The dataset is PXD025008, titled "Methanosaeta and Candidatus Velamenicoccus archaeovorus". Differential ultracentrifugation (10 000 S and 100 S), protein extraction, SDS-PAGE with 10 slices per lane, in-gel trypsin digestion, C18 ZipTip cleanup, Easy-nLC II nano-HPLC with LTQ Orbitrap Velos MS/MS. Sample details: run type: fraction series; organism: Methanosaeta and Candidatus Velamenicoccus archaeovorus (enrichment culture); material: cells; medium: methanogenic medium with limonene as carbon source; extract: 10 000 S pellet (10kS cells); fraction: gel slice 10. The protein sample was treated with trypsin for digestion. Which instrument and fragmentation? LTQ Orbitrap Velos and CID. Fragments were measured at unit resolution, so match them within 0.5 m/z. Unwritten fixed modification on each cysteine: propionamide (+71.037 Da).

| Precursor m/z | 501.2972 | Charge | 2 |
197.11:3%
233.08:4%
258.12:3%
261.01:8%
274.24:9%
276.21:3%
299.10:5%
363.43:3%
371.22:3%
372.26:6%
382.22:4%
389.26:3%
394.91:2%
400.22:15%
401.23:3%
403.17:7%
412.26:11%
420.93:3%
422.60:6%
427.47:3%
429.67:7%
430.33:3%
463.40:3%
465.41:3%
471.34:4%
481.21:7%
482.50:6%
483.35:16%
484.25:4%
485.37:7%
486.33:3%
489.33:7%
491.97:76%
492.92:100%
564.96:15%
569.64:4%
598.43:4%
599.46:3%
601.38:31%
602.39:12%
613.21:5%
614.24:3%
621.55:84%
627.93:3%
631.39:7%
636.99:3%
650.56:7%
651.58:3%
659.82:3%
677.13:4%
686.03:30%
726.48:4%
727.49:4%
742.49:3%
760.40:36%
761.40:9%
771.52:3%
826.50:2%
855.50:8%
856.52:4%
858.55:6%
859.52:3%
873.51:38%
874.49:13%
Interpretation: KIEELLEK, confident, 98%
Modified residues: none
Monoisotopic mass: 1000.5805 Da
Backbone bonds with an ion: 6 of 7
Neutral mass: 1000.580 Da
Residues the ladder does not order: E4-L5
Peak labels:
197.11:3% (none)
233.08:4% (none)
258.12:3% (y2-H2O)
261.01:8% (none)
274.24:9% (none)
276.21:3% (y2)
299.10:5% (none)
363.43:3% (none)
371.22:3% (none)
372.26:6% (none)
382.22:4% (none)
389.26:3% (y3)
394.91:2% (none)
400.22:15% (none)
401.23:3% (none)
403.17:7% (none)
412.26:11% (none)
420.93:3% (none)
422.60:6% (none)
427.47:3% (none)
429.67:7% (none)
430.33:3% (none)
463.40:3% (none)
465.41:3% (none)
471.34:4% (none)
481.21:7% (none)
482.50:6% (none)
483.35:16% (b4-NH3)
484.25:4% (none)
485.37:7% (y4-NH3)
486.33:3% (y4-NH3 13C)
489.33:7% (none)
491.97:76% (prec-H2O^2)
492.92:100% (none)
564.96:15% (none)
569.64:4% (none)
598.43:4% (none)
599.46:3% (none)
601.38:31% (none)
602.39:12% (none)
613.21:5% (none)
614.24:3% (none)
621.55:84% (none)
627.93:3% (none)
631.39:7% (y5)
636.99:3% (none)
650.56:7% (none)
651.58:3% (none)
659.82:3% (none)
677.13:4% (none)
686.03:30% (none)
726.48:4% (b6)
727.49:4% (none)
742.49:3% (y6-H2O)
760.40:36% (y6)
761.40:9% (y6 13C)
771.52:3% (none)
826.50:2% (none)
855.50:8% (b7)
856.52:4% (none)
858.55:6% (none)
859.52:3% (none)
873.51:38% (y7)
874.49:13% (y7 13C)